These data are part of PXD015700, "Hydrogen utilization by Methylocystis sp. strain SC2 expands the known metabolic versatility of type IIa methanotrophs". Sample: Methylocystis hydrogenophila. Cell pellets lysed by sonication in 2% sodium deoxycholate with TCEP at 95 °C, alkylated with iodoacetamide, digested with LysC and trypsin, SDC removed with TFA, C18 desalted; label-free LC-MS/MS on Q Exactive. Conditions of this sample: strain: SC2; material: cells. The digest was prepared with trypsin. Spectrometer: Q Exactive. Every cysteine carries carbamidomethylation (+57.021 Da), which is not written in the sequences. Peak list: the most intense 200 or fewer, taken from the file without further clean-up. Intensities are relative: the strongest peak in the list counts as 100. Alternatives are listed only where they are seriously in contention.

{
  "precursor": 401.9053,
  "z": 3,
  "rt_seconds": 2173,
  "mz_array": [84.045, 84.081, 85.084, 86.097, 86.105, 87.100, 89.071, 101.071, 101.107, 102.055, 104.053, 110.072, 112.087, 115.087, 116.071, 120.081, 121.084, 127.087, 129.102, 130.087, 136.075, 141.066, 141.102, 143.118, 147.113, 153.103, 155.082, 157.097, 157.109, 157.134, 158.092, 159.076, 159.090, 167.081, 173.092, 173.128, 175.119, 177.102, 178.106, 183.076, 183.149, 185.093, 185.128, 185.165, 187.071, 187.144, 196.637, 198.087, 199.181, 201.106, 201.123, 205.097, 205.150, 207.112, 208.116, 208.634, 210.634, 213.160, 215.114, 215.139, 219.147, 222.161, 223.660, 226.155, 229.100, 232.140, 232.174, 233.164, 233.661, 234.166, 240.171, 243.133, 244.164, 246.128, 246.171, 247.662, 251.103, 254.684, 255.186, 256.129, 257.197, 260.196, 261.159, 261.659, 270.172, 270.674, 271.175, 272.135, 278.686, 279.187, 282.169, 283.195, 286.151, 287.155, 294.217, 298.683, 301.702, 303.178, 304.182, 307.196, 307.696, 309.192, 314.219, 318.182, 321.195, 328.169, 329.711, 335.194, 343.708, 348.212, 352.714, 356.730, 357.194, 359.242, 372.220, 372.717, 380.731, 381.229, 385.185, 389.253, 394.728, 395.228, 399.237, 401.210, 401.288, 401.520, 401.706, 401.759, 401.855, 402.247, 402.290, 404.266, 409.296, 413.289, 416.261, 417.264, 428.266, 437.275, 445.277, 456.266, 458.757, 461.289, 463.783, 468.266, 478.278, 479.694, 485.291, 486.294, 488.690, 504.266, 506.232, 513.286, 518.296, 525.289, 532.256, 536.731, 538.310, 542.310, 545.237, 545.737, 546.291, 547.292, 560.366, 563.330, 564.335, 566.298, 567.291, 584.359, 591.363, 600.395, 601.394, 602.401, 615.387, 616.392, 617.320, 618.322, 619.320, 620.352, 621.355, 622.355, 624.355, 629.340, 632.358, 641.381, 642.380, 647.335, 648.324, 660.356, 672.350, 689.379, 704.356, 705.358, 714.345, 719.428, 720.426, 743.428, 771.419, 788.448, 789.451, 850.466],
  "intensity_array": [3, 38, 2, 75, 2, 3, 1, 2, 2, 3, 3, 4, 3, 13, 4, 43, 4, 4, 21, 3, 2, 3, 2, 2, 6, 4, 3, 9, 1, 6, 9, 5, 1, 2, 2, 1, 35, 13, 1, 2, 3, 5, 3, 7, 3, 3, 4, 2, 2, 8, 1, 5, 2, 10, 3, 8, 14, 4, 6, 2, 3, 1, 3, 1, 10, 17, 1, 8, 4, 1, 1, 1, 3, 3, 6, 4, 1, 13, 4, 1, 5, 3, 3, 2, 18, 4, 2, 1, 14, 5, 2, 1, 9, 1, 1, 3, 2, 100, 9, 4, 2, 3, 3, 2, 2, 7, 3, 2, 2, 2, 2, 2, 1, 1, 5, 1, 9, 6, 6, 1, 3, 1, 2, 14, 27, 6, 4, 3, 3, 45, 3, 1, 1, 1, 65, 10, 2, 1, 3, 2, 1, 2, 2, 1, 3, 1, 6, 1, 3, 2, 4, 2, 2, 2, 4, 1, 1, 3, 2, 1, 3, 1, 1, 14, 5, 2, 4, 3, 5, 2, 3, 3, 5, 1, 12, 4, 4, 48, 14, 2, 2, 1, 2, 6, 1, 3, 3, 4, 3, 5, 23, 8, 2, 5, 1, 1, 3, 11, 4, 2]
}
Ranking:
1. KKPMVGFIAGR: 0.99
Elemental formula: C55H94N16O12S | Cleavages seen: 10 of 10 | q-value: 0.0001 | Order not shown by the fragments: none
Peak identities: 303.178 y3, 86.097 imm L/I, 416.261 y4, 620.352 y6, 120.081 imm F, 84.081 imm K-NH3, 175.119 y1, 129.102 b2 2+, 232.140 y2, 621.355 y6 13C, 563.330 y5, 177.102 internal GF-CO, 788.448 b7, 417.264 y4 13C, 229.100 internal PM, 158.092 y1-NH3, 304.182 y3 13C, 157.097 internal VG, 286.151 y3-NH3, 201.106 internal PM-CO, 233.164 internal FI-CO, 208.634 y4 2+, 328.169 internal PMV, 215.114 y2-NH3, 641.381 b6, 157.134 internal IA-CO, 485.291 b4, 257.197 b2, 205.097 internal GF, 564.335 y5 13C, 789.451 b7 13C, 121.084 imm F 13C, 532.256 internal PMVGF, 584.359 b5, 104.053 imm M, 112.087 imm R-NH3, 771.419 b7-NH3, 185.128 internal IA, 87.100 imm L/I 13C, 261.159 internal FI, 478.278 b9-NH3 2+, 394.728 b7 2+, 318.182 internal GFI, 101.107 a1, 399.237 y4-NH3, 624.355 b6-NH3, 850.466 y8, 282.169 y5 2+, 622.355 y6 13C2, 85.084 imm K-NH3 13C, 456.266 internal KPMV, 321.195 b6 2+, 157.109 y1-H2O, 240.171 b2-NH3, 234.166 internal FI-CO 13C, 538.310 y10 2+, 178.106 internal GF-CO 13C, 486.294 b4 13C, 642.380 b6 13C, 357.194 internal KPM, 287.155 y3-NH3 13C, 226.155 internal KP, 395.228 b7 2+ 13C, 468.266 b4-NH3